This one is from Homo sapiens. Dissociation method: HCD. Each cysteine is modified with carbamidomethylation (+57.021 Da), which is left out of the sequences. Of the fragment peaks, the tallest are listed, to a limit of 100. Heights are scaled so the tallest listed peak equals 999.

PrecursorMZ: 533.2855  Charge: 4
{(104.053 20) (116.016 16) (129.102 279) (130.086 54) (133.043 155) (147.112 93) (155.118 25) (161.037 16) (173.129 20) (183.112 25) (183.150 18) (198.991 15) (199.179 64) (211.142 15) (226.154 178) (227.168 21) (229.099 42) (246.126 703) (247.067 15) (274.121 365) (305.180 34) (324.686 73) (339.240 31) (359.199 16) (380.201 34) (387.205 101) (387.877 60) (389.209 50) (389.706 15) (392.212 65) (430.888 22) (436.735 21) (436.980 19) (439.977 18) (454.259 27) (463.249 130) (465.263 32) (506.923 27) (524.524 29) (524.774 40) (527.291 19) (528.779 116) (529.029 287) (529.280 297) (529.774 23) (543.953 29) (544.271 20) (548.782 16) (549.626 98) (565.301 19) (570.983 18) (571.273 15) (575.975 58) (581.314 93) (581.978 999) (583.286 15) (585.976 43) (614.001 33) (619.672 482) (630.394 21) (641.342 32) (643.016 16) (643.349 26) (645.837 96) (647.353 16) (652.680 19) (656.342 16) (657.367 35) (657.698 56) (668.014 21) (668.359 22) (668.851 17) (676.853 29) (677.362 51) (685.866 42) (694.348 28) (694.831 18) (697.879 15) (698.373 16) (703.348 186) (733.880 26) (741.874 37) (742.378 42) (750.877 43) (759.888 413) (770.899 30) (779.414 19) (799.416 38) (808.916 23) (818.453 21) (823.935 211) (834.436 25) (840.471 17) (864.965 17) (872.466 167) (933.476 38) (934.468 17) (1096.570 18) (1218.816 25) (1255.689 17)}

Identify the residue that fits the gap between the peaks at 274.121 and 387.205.
The gap is 113.084, which matches leucine or isoleucine (L/I), residue mass 113.084.

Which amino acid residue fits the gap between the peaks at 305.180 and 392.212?
Gap 87.032: serine (S), residue mass 87.032.

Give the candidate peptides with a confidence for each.
* CLLPKLDELRDEGKASSAK, probability 99%

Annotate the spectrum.
581.978 is y16^3+, 246.126 is a2, 619.672 is y17^3+, 759.888 is y14^2+, 274.121 is b2, 529.280 is prec-17^4+ 13C, 529.029 is prec-17^4+, 129.102 is y1-18, 823.935 is y15^2+, 703.348 is y13^2+, 226.154 is int. PK, 872.466 is y16^2+, 133.043 is a1, 463.249 is y5, 528.779 is prec-18^4+, 387.205 is b3, 549.626 is y15^3+, 645.837 is y12^2+, 147.112 is y1, 581.314 is y11^2+, 324.686 is y7^2+, 392.212 is y4, 387.877 is y11^3+, 657.698 is y18^3+ 13C, 130.086 is y1-17, 677.362 is b11^2+, 389.209 is y8^2+, 750.877 is y14-18^2+, 742.378 is b12^2+ 13C, 524.774 is y10^2+, 741.874 is b12^2+, 657.367 is y18^3+, 380.201 is y8-18^2+, 305.180 is y3, 339.240 is int. LPK, 694.348 is y13-18^2+, 506.923 is y14^3+, 834.436 is b14^2+, 430.888 is y12^3+, 668.359 is b11-18^2+, 436.735 is y16^4+, 694.831 is y13-17^2+, 183.150 is int. LP-28, 840.471 is b7, 668.851 is b11-17^2+, 211.142 is int. LP